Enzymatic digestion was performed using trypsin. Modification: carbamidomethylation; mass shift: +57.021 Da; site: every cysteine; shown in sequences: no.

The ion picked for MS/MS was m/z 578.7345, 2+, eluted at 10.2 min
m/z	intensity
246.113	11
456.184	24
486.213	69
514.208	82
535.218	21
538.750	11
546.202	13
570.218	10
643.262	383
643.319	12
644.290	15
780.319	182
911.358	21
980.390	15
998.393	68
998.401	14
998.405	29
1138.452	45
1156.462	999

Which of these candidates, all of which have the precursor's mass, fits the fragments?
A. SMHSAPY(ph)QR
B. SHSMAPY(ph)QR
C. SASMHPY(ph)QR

(C)

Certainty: firm, 99%
Peak annotations: 456.184: y6++, 486.213: a5+, 514.208: b5+, 535.218: y8++, 546.202: y3+, 570.218: precursor-NH3++, 643.262: y4+, 780.319: y5+, 911.358: y6+, 980.390: y7-H2O+, 998.393: y7+, 1156.462: precursor+